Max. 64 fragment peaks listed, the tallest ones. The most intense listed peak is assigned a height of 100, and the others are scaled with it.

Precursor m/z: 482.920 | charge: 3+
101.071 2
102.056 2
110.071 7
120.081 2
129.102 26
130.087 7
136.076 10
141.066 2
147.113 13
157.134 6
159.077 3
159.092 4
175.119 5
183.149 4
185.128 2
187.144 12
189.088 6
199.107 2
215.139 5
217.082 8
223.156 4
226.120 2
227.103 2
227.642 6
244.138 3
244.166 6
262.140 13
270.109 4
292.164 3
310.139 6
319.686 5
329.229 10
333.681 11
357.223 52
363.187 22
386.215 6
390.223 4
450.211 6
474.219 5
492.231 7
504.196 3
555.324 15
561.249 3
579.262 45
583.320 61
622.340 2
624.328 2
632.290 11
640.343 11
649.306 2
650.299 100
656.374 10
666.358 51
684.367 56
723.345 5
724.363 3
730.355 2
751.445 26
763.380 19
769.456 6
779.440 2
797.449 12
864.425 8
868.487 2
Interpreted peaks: 650.299 y6; 583.320 b5; 684.367 b6; 357.223 b3; 666.358 b6-H2O; 579.262 y5; 129.102 y1-H2O; 363.187 y3; 763.380 y7; 555.324 a5; 262.140 y2; 147.113 y1; 797.449 b7; 187.144 internal-TL-CO; 333.681 b6-H2O++; 632.290 y6-H2O; 329.229 a3; 656.374 a6; 864.425 y8; 217.082 internal-SE; 492.231 y4; 130.087 y1-NH3; 769.456 a7; 157.134 internal-LA-CO; 227.642 b4++; 189.088 internal-SE-CO; 474.219 y4-H2O; 215.139 internal-TL; 390.223 b7-H2O++; 292.164 b5++; 159.077 internal-AS; 561.249 y5-H2O; 244.138 b2; 227.103 internal-PE; 199.107 internal-PE-CO; 141.066 internal-AS-H2O; 102.056 imm. E; 779.440 b7-H2O; 185.128 internal-LA; 868.487 b8
Matches:
1. RSLPETLASETDK: 99%
PTMs: none
Monoisotopic mass: 1445.7362 Da
Intensity explained: 83%
Bond coverage: 11 of 12
Protein match: Isovaleryl-CoA dehydrogenase (SMACR_05027, A0A8S9A244)
Protein positions: 99-111
Protein's organism: Sordaria macrospora

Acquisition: Material from Sordaria macrospora was analysed. Experimental condition: strain: R19027 (wild type); genotype: wild type; genome: PRJNA391581; material: mycelium; time: 7 days; medium: BMM liquid medium; method: trypsin digestion, pH 8. Proteolysis: trypsin.